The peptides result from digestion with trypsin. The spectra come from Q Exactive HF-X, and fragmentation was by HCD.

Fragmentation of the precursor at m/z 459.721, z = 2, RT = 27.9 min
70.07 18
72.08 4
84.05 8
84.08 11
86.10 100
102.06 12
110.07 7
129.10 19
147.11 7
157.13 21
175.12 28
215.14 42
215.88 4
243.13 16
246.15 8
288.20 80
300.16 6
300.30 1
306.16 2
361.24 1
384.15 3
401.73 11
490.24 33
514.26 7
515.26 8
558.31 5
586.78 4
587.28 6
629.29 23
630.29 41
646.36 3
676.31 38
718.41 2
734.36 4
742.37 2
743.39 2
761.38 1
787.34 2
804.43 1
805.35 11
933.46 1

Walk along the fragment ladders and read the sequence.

The neutral mass is 917.427 Da for the 2+ precursor at m/z 459.721.

y ladder (C-terminus first), start = water + proton (19.018):
y1 175.12: +156.10 = R
y2 306.16: +131.04 = M
y4 490.24: +184.08 = a gap that could be P + S
y ion 676.31: +186.07 = a gap that could be W, or A + D, or E + G
y ion 805.35: +129.04 = E
What is left from the last y ion to MH+: 113.08 = L/I

b series (read from the N-terminus; start 1.007, a proton):
b2 243.13: +242.12 = a gap that could be E + L/I, or K + N
b3 300.16: +57.03 = G

Given the precursor mass, the b ion at 300.16 and the y ion at 490.24 break bonds that are 129.04 apart: E

What the steps support is LEGE{184.08}MR; they leave the rest open. I and L are not distinguished.

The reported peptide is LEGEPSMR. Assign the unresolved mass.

The gap of 184.08 is PS, calculated 184.085.
Total: 917.428 Da calculated, 917.427 Da from the precursor.

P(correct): 99%
Assigned peaks: {"175.12": "y1", "306.16": "y2", "490.24": "y4", "676.31": "y6", "805.35": "y7", "243.13": "b2", "300.16": "b3", "787.34": "y7-H2O", "215.14": "a2", "70.07": "immonium P", "84.05": "immonium E-H2O", "86.10": "immonium L/I", "102.06": "immonium E"}